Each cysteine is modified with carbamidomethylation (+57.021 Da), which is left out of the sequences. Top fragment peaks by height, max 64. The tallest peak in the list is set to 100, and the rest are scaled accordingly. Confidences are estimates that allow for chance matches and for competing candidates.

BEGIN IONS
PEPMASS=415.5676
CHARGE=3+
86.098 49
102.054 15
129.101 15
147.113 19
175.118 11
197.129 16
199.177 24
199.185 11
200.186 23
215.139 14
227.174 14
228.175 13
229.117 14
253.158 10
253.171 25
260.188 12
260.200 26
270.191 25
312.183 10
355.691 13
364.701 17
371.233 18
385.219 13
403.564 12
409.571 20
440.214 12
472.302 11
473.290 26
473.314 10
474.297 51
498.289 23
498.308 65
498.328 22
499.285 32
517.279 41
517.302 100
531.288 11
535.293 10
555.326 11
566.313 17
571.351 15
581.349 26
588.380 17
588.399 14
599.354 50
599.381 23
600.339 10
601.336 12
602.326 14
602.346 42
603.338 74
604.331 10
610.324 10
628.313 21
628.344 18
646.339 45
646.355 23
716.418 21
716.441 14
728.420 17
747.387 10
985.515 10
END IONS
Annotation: y_1 +K (147.113), y_2 +L (260.200), y_4 +EQ (517.302), y_5 +E (646.339), y_6 +T (747.387), y_9 2+ +RLD (566.313), b_2 +IR (270.191), b_4 +LD (498.308), b_5 +T (599.354), b_6 2+ +E (364.701), b_8 +EQ (985.515), y_3-NH3 (371.233), y_4-H2O (499.285), b_2-NH3 (253.171), b_5-H2O (581.349), b_6-H2O 2+ (355.691), precursor-H2O 3+ (409.571), internal RLD (385.219), imm L/I (86.098), imm E (102.054)
Candidate: IRLDTEEQLK
Certainty: 99%
Formula: C53H93N15O19; Bonds covered: 7 of 9; Species: Homo sapiens; Order not fixed by the main ion series: L3-D4, E7-Q8

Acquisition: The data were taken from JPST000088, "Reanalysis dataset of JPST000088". The analysed material came from Homo sapiens. Proteolysis was carried out with trypsin. The mass spectrometer was TripleTOF 5600.